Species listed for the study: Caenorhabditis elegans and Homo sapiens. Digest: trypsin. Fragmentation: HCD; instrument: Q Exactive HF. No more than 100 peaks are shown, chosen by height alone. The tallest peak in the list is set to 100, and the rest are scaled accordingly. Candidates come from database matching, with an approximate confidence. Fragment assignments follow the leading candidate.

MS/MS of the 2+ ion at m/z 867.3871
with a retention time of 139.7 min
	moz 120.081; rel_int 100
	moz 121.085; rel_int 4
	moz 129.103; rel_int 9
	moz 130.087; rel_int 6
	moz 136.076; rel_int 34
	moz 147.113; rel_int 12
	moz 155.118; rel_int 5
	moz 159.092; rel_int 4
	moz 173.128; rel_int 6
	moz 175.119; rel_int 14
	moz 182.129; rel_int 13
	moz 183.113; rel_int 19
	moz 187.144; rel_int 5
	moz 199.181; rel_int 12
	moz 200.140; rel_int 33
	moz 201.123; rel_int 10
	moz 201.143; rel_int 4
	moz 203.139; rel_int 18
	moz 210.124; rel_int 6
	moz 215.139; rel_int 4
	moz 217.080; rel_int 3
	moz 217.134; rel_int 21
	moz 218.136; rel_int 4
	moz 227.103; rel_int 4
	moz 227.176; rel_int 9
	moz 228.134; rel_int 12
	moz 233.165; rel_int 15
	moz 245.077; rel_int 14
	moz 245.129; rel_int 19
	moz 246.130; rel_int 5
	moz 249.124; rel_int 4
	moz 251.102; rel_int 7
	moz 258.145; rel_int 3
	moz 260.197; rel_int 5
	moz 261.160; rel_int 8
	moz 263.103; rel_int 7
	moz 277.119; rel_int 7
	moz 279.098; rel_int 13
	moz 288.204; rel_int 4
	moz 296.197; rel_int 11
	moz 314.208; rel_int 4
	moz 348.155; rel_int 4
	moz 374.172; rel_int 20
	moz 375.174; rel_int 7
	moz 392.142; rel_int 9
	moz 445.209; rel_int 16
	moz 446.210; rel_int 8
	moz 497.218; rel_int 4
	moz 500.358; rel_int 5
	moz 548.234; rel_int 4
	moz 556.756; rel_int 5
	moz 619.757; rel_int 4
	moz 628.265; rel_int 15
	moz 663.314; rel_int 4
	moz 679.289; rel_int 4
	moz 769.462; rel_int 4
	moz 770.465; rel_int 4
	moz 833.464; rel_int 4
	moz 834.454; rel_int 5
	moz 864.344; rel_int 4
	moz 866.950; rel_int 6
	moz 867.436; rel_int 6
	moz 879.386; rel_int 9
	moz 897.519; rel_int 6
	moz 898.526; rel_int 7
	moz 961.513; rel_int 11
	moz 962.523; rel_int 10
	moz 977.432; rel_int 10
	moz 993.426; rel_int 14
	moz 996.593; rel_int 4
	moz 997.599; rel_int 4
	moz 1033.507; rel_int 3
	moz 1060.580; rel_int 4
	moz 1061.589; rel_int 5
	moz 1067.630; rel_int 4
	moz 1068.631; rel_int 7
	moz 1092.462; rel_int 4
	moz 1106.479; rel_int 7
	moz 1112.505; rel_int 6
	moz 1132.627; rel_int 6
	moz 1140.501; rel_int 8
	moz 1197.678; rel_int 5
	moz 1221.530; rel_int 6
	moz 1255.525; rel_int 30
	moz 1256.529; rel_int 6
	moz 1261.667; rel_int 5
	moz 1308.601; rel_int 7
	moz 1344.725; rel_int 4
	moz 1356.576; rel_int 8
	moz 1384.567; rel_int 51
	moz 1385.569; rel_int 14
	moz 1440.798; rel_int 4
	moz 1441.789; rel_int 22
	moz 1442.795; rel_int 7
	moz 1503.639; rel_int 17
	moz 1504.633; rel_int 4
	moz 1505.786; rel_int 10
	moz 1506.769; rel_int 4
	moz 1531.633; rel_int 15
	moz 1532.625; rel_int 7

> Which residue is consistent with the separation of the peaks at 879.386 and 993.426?
The two peaks differ by 114.040; this matches asparagine (N), residue mass 114.043.

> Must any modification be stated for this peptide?
No reportable modification.

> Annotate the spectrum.
203.139,y2
279.098,b2
663.314,b5
879.386,b7
993.426,b8
497.218,b8++
1140.501,b9
1255.525,b10
628.265,b10++
1384.567,b11
1531.633,b12
374.172,b3-H2O
619.757,b10-NH3++
251.102,a2
1112.505,a9
1356.576,a11
1503.639,a12
120.081,imm(F)
136.076,imm(Y)
121.085,imm(F) iso1
375.174,b3-H2O iso1
1256.529,b10 iso1
1385.569,b11 iso1
1504.633,a12 iso1
1532.625,b12 iso1

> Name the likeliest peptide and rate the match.
YDLDRSENFDEFLA
Assignment confidence: 99%
Lower-ranked matches: -

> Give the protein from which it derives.
Fatty acid-binding protein homolog 3 (lbp-3, Q20222, Caenorhabditis elegans), residues 31 to 44.

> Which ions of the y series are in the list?
y2.

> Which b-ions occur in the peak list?
b2, b5, b7, b8, b9, b10, b11 and b12.

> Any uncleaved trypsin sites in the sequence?
n = 1; after R5.